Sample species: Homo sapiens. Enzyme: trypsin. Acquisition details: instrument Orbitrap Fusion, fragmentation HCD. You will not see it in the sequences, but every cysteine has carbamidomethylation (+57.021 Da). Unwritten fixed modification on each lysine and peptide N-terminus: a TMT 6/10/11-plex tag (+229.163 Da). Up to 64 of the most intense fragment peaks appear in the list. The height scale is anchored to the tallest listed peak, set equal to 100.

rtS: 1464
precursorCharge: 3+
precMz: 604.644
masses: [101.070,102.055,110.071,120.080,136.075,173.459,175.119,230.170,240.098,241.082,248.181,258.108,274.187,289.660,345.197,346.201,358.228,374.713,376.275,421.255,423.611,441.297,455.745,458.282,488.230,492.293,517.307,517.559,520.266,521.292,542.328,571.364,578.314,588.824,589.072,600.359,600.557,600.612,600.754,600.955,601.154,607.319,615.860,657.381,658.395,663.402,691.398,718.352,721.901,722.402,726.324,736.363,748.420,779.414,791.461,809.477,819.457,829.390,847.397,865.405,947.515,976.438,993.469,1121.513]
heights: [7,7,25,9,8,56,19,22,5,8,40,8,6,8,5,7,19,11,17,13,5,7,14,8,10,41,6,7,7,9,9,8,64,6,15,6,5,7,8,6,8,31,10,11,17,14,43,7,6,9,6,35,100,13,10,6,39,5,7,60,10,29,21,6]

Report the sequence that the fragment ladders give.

The uncharged mass of the precursor at m/z 604.644 (3+) is 1810.910 Da.

y series, C-terminal end first, starting from the mass of water plus a proton (19.018):
y1 175.119: +156.101 = R
y2 274.187: +99.068 = V
y3 421.255: +147.068 = F
y4 492.293: +71.038 = A
y5 607.319: +115.026 = D
y6 736.363: +129.044 = E
y7 865.405: +129.042 = E
y8 993.469: +128.064 = Q
y ion 1121.513: +128.044 = a gap that fits Q, or A + G (order open)
Final y -> MH+: 690.40 = residues not identified by this step

b ions read from the N-terminal end; the starting point is a proton (1.007):
b1 358.228: +357.221 = Q with the terminal +229.16
b2 521.292: +163.064 = Y
b3 578.314: +57.022 = G
b4 691.398: +113.084 = L/I
b5 748.420: +57.022 = G
b6 819.457: +71.037 = A
b7 947.515: +128.058 = Q

Peptide matched to the spectrum: QYGLGAQEEDAFVR, computed mass 1810.905 Da. The ladders do not distinguish L from I.

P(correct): 99%
Annotated peaks:
- imm(Q), 101.070
- imm(E), 102.055
- imm(F), 120.080
- imm(Y), 136.075
- y1, 175.119
- whole tag, 230.170
- internal QE-H2O, 240.098
- internal QE, 258.108
- y2, 274.187
- b1, 358.228
- y3, 421.255
- y8-H2O++, 488.230
- y4, 492.293
- b2, 521.292
- b3, 578.314
- y5, 607.319
- a4, 663.402
- b4, 691.398
- y6-H2O, 718.352
- y6, 736.363
- b5, 748.420
- a6, 791.461
- b6, 819.457
- y7-H2O, 847.397
- y7, 865.405
- b7, 947.515
- y8-NH3, 976.438
- y8, 993.469
- y10, 1121.513